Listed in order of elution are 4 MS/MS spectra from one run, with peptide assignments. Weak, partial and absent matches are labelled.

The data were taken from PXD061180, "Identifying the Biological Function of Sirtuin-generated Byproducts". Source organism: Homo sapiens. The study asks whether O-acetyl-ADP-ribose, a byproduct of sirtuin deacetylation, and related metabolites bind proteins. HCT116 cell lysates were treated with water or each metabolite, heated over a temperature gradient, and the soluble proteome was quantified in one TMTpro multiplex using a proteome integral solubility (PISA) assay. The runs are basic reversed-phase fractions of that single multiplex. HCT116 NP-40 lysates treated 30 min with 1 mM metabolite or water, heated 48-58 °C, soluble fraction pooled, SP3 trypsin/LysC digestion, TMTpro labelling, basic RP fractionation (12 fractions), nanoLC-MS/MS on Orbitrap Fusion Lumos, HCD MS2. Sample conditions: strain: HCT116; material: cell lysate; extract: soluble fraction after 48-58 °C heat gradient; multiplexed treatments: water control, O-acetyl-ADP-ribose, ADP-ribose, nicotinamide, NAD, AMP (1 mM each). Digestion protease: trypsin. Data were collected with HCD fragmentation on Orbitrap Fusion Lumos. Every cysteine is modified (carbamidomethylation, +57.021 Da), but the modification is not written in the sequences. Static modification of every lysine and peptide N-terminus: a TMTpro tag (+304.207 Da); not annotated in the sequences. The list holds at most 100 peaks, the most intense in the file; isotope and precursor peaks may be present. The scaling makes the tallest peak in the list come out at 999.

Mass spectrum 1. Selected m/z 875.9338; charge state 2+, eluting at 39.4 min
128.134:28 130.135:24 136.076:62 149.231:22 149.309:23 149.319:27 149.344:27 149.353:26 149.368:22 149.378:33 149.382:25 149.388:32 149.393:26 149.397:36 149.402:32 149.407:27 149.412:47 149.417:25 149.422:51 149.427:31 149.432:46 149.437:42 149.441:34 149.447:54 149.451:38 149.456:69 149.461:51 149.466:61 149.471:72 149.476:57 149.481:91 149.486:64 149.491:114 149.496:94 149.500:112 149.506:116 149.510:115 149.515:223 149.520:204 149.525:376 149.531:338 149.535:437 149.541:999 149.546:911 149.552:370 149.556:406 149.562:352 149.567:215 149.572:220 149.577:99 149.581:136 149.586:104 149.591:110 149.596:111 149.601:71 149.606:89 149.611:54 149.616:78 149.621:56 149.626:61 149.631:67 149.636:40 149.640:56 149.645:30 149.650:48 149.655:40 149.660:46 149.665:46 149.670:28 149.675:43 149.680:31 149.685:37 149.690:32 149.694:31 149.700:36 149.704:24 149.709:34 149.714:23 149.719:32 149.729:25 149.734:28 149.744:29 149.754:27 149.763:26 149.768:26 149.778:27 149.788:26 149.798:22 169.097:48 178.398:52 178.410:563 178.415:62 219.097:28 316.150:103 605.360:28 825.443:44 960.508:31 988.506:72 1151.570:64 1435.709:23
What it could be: unassigned

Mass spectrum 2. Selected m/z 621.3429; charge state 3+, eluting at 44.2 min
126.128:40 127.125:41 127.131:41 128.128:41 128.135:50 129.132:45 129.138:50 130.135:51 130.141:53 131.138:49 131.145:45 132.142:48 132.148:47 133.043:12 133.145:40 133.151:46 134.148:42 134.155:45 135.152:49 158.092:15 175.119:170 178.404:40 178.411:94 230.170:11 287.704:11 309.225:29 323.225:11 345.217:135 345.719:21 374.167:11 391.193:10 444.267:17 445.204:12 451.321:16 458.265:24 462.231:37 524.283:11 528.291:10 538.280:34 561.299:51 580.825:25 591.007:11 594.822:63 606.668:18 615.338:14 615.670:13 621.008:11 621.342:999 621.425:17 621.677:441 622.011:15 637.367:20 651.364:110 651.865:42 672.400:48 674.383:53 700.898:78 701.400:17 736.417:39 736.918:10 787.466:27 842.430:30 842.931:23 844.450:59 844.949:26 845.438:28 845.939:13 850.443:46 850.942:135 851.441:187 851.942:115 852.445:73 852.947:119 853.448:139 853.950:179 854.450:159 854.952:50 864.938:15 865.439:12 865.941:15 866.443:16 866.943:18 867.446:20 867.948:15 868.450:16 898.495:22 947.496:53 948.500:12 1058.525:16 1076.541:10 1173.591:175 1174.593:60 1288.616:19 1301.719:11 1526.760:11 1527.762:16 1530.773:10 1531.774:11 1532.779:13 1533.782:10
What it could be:
- LRDPECLLVATDR | 99%
Formula: C73[13C]7H137N21[15N]2O25S; Backbone bonds with an ion: 10 of 12; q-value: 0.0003; Protein match: Chronophin (PDXP, Q96GD0); Residues: 166-178; Termini: one end was not made by the enzyme; Residues whose order the peaks leave open: L1-R2, T11-D12
Peak assignments:
126.128	reporter ion
127.125	reporter ion
127.131	reporter ion
128.128	reporter ion
128.135	reporter ion
129.132	reporter ion
129.138	reporter ion
130.135	reporter ion
130.141	reporter ion
131.138	reporter ion
131.145	reporter ion
132.142	reporter ion
132.148	reporter ion
133.043	immonium C(cam)
133.145	reporter ion
133.151	reporter ion
134.148	reporter ion
134.155	reporter ion
135.152	reporter ion
158.092	y1-NH3
175.119	y1
287.704	b2++
345.217	b3++
345.719	b3++ isotope
374.167	y3-NH3
391.193	y3
445.204	y4-NH3
458.265	b5++
462.231	y4
538.280	b6++
561.299	y5
594.822	b7++
615.338	precursor-H2O+++
615.670	precursor-H2O+++ isotope
621.342	precursor+++
621.677	precursor+++ isotope
622.011	precursor+++ 2nd isotope
651.364	b8++
651.865	b8++ isotope
672.400	b3-NH3
674.383	y6
700.898	b9++
701.400	b9++ isotope
736.417	b10++
736.918	b10++ isotope
787.466	y7
844.450	b12++
844.949	b12++ isotope
898.495	b5-NH3
947.496	y8
948.500	y8 isotope
1058.525	b6-NH3
1076.541	y9
1173.591	y10
1174.593	y10 isotope
1288.616	y11
1301.719	b8

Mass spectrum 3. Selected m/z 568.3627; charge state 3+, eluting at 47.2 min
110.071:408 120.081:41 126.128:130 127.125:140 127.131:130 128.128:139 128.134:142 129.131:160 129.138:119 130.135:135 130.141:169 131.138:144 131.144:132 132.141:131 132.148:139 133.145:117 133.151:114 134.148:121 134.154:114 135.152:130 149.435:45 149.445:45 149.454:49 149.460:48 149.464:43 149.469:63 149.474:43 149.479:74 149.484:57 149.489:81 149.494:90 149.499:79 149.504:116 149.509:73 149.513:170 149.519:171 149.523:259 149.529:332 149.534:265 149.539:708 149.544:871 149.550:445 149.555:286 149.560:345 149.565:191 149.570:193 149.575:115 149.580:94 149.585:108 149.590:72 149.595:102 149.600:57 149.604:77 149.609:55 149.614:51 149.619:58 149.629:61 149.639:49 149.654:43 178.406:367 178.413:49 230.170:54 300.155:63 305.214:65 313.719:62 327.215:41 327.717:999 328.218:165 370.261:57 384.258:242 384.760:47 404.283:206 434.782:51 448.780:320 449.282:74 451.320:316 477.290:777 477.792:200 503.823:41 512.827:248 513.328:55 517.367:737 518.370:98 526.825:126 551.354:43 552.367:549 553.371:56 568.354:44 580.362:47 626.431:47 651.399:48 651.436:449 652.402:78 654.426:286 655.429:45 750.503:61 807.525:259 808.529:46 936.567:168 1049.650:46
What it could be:
- VIHLEGVVTK | 99%
Formula: C66[13C]14H137N15[15N]4O20; Backbone bonds with an ion: 9 of 9; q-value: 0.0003; Protein match: Ephrin type-B receptor 2 (EPHB2, P29323); Residues: 682-691; Termini: one end was not made by the enzyme; Residues whose order the peaks leave open: none
Peak assignments:
110.071	immonium H
126.128	reporter ion
127.125	reporter ion
127.131	reporter ion
128.128	reporter ion
128.134	reporter ion
129.131	reporter ion
129.138	reporter ion
130.135	reporter ion
130.141	reporter ion
131.138	reporter ion
131.144	reporter ion
132.141	reporter ion
132.148	reporter ion
133.145	reporter ion
133.151	reporter ion
134.148	reporter ion
134.154	reporter ion
135.152	reporter ion
300.155	int LEG
305.214	whole tag
327.717	b3++
328.218	b3++ isotope
384.258	b4++
384.760	b4++ isotope
404.283	b1
448.780	b5++
449.282	b5++ isotope
451.320	y1
477.290	b6++
477.792	b6++ isotope
517.367	b2
518.370	b2 isotope
526.825	b7++
552.367	y2
553.371	y2 isotope
626.431	a3
651.436	y3
654.426	b3
655.429	b3 isotope
750.503	y4
807.525	y5
808.529	y5 isotope
936.567	y6
1049.650	y7

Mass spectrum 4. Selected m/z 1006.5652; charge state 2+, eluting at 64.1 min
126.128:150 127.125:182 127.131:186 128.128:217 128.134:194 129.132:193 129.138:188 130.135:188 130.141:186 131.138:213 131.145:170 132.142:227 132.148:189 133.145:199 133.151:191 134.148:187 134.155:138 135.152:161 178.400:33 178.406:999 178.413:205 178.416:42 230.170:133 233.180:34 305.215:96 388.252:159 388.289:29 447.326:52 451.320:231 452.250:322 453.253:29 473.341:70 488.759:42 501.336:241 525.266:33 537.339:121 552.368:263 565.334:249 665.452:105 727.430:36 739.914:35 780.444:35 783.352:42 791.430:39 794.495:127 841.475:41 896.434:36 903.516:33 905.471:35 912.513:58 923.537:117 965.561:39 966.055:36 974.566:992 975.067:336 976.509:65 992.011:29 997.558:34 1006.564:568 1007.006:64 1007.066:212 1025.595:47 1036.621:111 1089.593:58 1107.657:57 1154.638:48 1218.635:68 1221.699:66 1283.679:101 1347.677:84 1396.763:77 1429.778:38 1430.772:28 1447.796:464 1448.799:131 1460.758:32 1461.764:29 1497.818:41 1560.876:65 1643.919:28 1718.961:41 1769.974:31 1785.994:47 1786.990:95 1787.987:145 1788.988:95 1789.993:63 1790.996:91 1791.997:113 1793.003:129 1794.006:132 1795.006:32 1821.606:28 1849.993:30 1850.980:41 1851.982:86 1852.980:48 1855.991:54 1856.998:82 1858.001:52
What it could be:
- M[Oxidation]IPENALEEITK | 99%
Formula: C76[13C]14H152N16[15N]4O28S; Backbone bonds with an ion: 10 of 11; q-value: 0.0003; Protein match: Nuclear receptor-binding protein (NRBP1, Q9UHY1); Residues: 347-358; Termini: one end was not made by the enzyme; Residues whose order the peaks leave open: P3-E4
Peak assignments:
126.128	reporter ion
127.125	reporter ion
127.131	reporter ion
128.128	reporter ion
128.134	reporter ion
129.132	reporter ion
129.138	reporter ion
130.135	reporter ion
130.141	reporter ion
131.138	reporter ion
131.145	reporter ion
132.142	reporter ion
132.148	reporter ion
133.145	reporter ion
133.151	reporter ion
134.148	reporter ion
134.155	reporter ion
135.152	reporter ion
305.215	whole tag
451.320	y1
452.250	b1
453.253	b1 isotope
501.336	b2-CH4SO
525.266	int PENAL
537.339	a2
552.368	y2
565.334	b2
665.452	y3
727.430	b4-CH4SO
791.430	b4
794.495	y4
841.475	b5-CH4SO
905.471	b5
912.513	b6-CH4SO
923.537	y5
974.566	precursor-CH4SO++
975.067	precursor-CH4SO++ isotope
976.509	b6
997.558	precursor-H2O++
1006.564	precursor++
1007.066	precursor++ isotope
1025.595	b7-CH4SO
1036.621	y6
1089.593	b7
1107.657	y7
1154.638	b8-CH4SO
1218.635	b8
1221.699	y8
1283.679	b9-CH4SO
1347.677	b9
1396.763	b10-CH4SO
1429.778	y10-H2O
1430.772	y10-H2O isotope
1447.796	y10
1448.799	y10 isotope
1460.758	b10
1461.764	b10 isotope
1497.818	b11-CH4SO
1560.876	y11